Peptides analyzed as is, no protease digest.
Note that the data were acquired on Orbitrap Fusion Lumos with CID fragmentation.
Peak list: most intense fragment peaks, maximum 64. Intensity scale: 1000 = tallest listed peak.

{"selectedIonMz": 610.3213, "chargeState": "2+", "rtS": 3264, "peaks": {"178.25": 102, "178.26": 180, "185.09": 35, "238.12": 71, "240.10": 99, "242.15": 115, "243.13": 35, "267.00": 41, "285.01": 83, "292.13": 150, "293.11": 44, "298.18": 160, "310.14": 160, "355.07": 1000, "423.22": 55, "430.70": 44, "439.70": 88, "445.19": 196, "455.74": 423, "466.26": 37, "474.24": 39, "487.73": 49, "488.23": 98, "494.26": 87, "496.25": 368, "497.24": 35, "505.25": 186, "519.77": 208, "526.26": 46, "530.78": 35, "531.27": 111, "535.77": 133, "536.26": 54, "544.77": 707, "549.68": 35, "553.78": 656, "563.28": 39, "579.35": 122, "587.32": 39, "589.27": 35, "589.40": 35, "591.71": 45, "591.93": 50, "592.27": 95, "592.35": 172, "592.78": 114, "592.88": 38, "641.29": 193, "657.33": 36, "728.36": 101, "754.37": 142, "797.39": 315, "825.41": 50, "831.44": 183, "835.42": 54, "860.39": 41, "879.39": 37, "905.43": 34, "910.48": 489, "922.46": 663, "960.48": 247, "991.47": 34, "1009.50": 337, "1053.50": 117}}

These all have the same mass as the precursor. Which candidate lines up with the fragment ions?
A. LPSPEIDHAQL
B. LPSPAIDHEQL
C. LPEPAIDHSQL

It is B, LPSPAIDHEQL.

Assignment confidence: 0.99
Marked peaks:
y4: 526.26
y5: 641.29
y6: 754.37
y7: 825.41
y8: 922.46
y9: 1009.50
y9++: 505.25
y10++: 553.78
b3: 298.18
b5: 466.26
b6: 579.35
b8: 831.44
b9: 960.48
b10++: 544.77
y2-H2O: 242.15
y2-NH3: 243.13
y9-H2O++: 496.25
b10-H2O++: 535.77
b10-NH3++: 536.26
internal PS: 185.09